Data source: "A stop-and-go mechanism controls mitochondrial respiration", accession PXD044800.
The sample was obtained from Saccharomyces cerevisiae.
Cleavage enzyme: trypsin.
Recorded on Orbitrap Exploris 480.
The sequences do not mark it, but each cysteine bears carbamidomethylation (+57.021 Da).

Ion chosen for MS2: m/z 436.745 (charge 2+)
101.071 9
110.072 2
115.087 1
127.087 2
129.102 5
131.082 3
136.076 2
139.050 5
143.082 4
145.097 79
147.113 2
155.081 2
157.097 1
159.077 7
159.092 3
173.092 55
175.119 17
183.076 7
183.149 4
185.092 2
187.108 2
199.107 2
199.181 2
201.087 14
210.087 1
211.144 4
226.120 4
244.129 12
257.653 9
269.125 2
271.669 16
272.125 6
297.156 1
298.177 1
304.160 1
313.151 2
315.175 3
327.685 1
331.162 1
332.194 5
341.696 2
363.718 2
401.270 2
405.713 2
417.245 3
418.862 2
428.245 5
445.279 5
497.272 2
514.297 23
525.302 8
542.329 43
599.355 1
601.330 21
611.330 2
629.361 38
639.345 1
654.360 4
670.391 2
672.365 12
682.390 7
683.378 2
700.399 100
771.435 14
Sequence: TAASPIE(+14.02)R(+14.02) [highly likely, 90%]
Elemental formula: C37H65N11O13 | Calculated monoisotopic mass: 871.4763 Da | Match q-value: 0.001 | Precursor neutral mass: 871.475 Da | Order not shown by the fragments: E7-R8
Annotation: 115.087 [int. AA-CO], 131.082 [int. AS-CO], 143.082 [int. AA], 145.097 [a2], 155.081 [b2-H2O], 157.097 [int. SP-CO], 159.077 [int. AS], 173.092 [b2], 183.149 [int. PI-CO], 185.092 [int. SP], 211.144 [int. PI], 226.120 [b3-H2O], 244.129 [b3], 271.669 [y4^2], 298.177 [int. SPI], 313.151 [b4-H2O], 331.162 [b4], 332.194 [y2], 341.696 [y6-H2O^2], 445.279 [y3], 525.302 [y4-NH3], 542.329 [y4], 629.361 [y5], 682.390 [y6-H2O], 683.378 [y6-NH3], 700.399 [y6], 771.435 [y7]